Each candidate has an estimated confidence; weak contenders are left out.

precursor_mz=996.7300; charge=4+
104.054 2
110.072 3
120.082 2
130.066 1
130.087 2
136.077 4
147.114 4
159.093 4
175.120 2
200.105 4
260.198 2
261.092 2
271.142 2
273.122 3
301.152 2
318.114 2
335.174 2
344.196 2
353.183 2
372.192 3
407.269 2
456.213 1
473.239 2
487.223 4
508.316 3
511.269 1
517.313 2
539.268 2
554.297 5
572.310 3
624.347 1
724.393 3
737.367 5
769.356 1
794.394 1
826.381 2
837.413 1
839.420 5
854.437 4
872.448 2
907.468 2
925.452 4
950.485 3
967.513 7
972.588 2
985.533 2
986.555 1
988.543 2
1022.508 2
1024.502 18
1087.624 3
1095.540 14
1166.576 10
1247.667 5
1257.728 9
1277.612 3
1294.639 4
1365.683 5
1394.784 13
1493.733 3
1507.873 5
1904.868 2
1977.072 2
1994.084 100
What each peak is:
  104.05 immonium M
  120.08 immonium F
  130.09 y1-NH3
  136.08 immonium Y
  147.11 y1
  159.09 immonium W
  200.11 internal GAA
  260.20 y2
  271.14 internal AAQ
  273.12 b3
  301.15 internal VNS
  318.11 internal MEG
  344.20 a4
  353.18 internal PGPT
  372.19 b4
  407.27 y3
  456.21 b5-NH3
  473.24 b5
  508.32 y4
  539.27 y10-H2O++
  554.30 b6-H2O
  572.31 b6
  724.39 y6
  839.42 y7
  854.44 b9-H2O
  872.45 b9
  985.53 b10
  1024.50 y9
  1095.54 y10
  1166.58 y11
  1277.61 y12-NH3
  1294.64 y12
  1365.68 y13
  1493.73 y15
Possible sequences:
1) GTNVTVNSVLPGPTWTEGVASYMEGAAQAAGQDTDTFIK - 90%
Modifications: none; Precursor error: +0.4 ppm; Matched intensity: 40%; Organism: Bacillus subtilis; Observed mass: 3982.891 Da; Order not shown by the fragments: G1-N3, N7-V9, P11-E24, G25-A26, G31-Q32, T34-D35

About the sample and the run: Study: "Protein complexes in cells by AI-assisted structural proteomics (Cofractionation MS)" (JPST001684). Organism: Bacillus subtilis subsp. subtilis str. 168. Digestion of the proteins employed trypsin. The experiment used Q Exactive as its mass spectrometer.